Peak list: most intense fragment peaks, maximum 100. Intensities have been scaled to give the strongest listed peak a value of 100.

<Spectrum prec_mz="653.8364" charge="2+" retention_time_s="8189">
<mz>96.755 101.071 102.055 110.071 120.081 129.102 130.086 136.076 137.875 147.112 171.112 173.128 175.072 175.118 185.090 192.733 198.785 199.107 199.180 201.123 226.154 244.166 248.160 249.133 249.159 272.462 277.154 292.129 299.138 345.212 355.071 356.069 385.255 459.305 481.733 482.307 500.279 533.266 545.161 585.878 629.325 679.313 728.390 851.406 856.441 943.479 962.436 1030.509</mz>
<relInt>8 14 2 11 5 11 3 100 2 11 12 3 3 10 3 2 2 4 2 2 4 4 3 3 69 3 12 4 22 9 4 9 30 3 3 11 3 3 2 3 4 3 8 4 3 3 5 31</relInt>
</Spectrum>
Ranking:
1. YISSQVEDPIR - almost certain
PTMs: none; Molecular formula: C57H91N15O20; Calculated monoisotopic mass: 1305.6565 Da; Error: +1.4 ppm; Bond coverage: 8 of 10; Protein: U5 small nuclear ribonucleoprotein 200 kDa helicase (TRIADDRAFT_51100, B3SBW2); Order not fixed by the main ion series: Y1-I2, P9-I10
Matched peaks: 101.071 (imm. Q); 102.055 (imm. E); 136.076 (imm. Y); 173.128 (int(IS-CO)); 175.072 (int(SS)); 175.118 (y1); 201.123 (int(IS)); 249.159 (a2); 277.154 (b2); 385.255 (y3); 500.279 (y4); 629.325 (y5); 728.390 (y6); 856.441 (y7); 943.479 (y8); 1030.509 (y9)

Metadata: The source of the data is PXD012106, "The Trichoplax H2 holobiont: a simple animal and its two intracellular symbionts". The sample was sourced from Trichoplax sp. H2. Sample conditions: material: whole animals. Proteolysis was carried out with trypsin. The measurements used Q Exactive as the mass spectrometer and HCD for fragmentation.